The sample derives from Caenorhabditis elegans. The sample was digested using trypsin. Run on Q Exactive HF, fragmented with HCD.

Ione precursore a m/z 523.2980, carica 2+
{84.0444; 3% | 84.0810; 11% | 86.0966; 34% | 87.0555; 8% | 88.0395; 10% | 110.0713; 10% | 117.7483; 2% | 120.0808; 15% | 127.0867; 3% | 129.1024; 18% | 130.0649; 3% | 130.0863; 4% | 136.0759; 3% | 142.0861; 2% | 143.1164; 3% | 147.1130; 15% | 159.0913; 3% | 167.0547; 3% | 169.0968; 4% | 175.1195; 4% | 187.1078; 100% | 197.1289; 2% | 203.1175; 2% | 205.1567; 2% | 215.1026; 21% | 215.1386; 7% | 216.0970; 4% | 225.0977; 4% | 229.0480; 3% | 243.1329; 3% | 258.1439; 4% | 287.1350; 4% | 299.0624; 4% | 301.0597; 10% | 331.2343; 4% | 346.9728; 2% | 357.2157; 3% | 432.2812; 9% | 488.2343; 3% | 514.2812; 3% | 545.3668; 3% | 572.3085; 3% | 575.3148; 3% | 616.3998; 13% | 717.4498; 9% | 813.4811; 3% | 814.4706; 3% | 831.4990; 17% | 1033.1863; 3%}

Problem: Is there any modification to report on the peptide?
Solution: No, there is none to report.

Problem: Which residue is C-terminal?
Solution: Lysine, K.

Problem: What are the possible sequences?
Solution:
* DVNTAITAIK	99%

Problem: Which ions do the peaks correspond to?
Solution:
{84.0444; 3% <n/a> | 84.0810; 11% <Imm-K-NH3> | 86.0966; 34% <Imm-L/I> | 87.0555; 8% <Imm-N> | 88.0395; 10% <a1> | 110.0713; 10% <n/a> | 117.7483; 2% <n/a> | 120.0808; 15% <n/a> | 127.0867; 3% <n/a> | 129.1024; 18% <y1-H2O> | 130.0649; 3% <n/a> | 130.0863; 4% <y1-NH3> | 136.0759; 3% <n/a> | 142.0861; 2% <n/a> | 143.1164; 3% <n/a> | 147.1130; 15% <y1> | 159.0913; 3% <n/a> | 167.0547; 3% <n/a> | 169.0968; 4% <n/a> | 175.1195; 4% <n/a> | 187.1078; 100% <a2> | 197.1289; 2% <internal-IT-H2O> | 203.1175; 2% <n/a> | 205.1567; 2% <n/a> | 215.1026; 21% <b2> | 215.1386; 7% <internal-IT> | 216.0970; 4% <internal-NT> | 225.0977; 4% <n/a> | 229.0480; 3% <n/a> | 243.1329; 3% <n/a> | 258.1439; 4% <n/a> | 287.1350; 4% <internal-NTA> | 299.0624; 4% <n/a> | 301.0597; 10% <n/a> | 331.2343; 4% <y3> | 346.9728; 2% <n/a> | 357.2157; 3% <internal-AITA> | 432.2812; 9% <y4> | 488.2343; 3% <n/a> | 514.2812; 3% <n/a> | 545.3668; 3% <y5> | 572.3085; 3% <n/a> | 575.3148; 3% <n/a> | 616.3998; 13% <y6> | 717.4498; 9% <y7> | 813.4811; 3% <y8-H2O> | 814.4706; 3% <y8-NH3> | 831.4990; 17% <y8> | 1033.1863; 3% <n/a>}

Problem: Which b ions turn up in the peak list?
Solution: b2.

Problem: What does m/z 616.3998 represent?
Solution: The signal at m/z 616.3998 corresponds to y6, namely the last 6 residues (AITAIK), charge 1+.

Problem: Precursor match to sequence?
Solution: The error is -0.1 ppm, given a calculated m/z of 523.2980.